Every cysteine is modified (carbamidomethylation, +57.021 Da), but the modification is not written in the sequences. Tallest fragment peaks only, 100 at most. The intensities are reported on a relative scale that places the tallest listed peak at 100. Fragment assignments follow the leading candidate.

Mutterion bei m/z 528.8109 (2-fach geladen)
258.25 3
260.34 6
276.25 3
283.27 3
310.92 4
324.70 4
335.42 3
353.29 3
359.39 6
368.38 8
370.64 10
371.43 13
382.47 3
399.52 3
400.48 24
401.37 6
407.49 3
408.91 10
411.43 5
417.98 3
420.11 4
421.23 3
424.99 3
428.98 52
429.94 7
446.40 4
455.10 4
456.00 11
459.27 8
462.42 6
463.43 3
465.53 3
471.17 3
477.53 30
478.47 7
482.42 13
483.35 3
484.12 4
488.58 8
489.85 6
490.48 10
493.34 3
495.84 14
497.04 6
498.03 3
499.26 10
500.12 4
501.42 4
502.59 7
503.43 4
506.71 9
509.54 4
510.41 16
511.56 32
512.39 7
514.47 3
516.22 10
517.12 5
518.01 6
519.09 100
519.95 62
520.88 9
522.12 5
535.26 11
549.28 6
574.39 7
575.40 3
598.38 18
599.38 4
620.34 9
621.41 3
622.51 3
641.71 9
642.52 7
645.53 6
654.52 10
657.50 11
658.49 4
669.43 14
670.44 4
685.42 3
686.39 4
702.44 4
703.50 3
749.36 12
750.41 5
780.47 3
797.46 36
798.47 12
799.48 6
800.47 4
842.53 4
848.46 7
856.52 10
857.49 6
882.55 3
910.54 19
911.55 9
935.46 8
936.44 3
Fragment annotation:
456.00,b8++
459.27,y4
499.26,b4
500.12,b4 13C
598.38,b5
599.38,b5 13C
657.50,y6
658.49,y6 13C
669.43,b6
670.44,b6 13C
780.47,b7-NH3
797.46,b7
798.47,b7 13C
910.54,b8
911.55,b8 13C
Interpretation: RQDVVAQLK, fairly confident
Mods: none
Elemental formula: C45H81N15O14
Precursor error: -1.4 ppm
Intensity explained: 18%
Cleavages seen: 6 of 8
Stretches of unproven order: R1-D3

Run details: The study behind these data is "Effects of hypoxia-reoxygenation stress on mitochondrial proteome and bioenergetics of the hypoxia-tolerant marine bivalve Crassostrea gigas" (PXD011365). Sampled organism(s): Magallana gigas. Conditions of this sample: material: gill mitochondria; extract: phosphoprotein-enriched mitochondrial proteins. The proteins were cleaved with trypsin. Expect fragment mass errors of up to 0.5 m/z.